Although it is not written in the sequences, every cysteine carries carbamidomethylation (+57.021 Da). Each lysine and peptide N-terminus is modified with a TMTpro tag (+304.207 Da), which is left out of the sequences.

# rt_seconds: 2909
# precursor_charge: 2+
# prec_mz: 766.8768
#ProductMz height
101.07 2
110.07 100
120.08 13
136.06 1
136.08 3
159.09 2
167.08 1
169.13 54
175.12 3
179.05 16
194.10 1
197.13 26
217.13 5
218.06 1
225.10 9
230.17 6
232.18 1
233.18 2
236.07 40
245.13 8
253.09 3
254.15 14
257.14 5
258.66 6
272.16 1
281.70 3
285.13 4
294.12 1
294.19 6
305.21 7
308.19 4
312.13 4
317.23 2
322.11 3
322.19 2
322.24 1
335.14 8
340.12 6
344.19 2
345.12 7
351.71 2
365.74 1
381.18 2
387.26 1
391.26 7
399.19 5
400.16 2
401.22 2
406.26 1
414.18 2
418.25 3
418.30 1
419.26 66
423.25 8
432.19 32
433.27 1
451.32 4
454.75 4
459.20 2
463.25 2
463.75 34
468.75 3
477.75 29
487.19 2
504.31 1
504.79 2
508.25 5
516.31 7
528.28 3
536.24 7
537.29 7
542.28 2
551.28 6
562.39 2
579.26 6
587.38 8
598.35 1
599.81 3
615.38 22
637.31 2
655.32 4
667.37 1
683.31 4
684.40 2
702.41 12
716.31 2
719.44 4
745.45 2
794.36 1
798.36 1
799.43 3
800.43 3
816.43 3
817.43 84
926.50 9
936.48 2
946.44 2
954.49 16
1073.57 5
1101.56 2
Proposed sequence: NPVSDHFPVGC
Match probability: 0.99
Could also be: none close
Formula: C61[13C]7H102N16[15N]2O20S
Precursor error: -1.5 ppm
Bonds covered: 10 of 10
Protein: Ribosomal RNA small subunit methyltransferase NEP1 (EMG1, Q92979)
Species: Homo sapiens
Order not fixed by the main ion series: none
Ion assignments: imm H 110.07 | imm F 120.08 | internal-PV-CO 169.13 | y1 179.05 | internal-PV 197.13 | internal-FP-CO 217.13 | y2-H2O 218.06 | internal-DH-CO 225.10 | y2 236.07 | internal-FP 245.13 | internal-DH 253.09 | internal-PVG 254.15 | internal-HF-CO 257.14 | internal-HF 285.13 | whole tag 305.21 | internal-SDH-H2O 322.11 | y3 335.14 | internal-SDH 340.12 | internal-FPV 344.19 | a1 391.26 | internal-PVSD 399.19 | internal-DHF 400.16 | internal-FPVG 401.22 | y4-H2O 414.18 | b1 419.26 | y4 432.19 | b6-H2O(2+) 468.75 | b6(2+) 477.75 | internal-SDHF 487.19 | b2 516.31 | internal-PVSDH 536.24 | b7-H2O(2+) 542.28 | b7(2+) 551.28 | y5 579.26 | a3 587.38 | b3-NH3 598.35 | b8(2+) 599.81 | b3 615.38 | internal-PVSDHF 683.31 | b4-H2O 684.40 | b4 702.41 | y6 716.31 | b5-H2O 799.43 | b5 817.43 | a6 926.50 | b6-H2O 936.48 | b6 954.49 | a7 1073.57 | b7 1101.56

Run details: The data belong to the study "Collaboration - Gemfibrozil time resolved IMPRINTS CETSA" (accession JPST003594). Sample organism: Homo sapiens. PC3 cells treated with gemfibrozil or DMSO, heat-challenged at several temperatures, soluble proteins digested, TMT16 labelled and pooled per temperature, fractionated offline, analysed on a Q Exactive. Digest: trypsin. For these measurements the instrument was Q Exactive and fragmentation was done by HCD.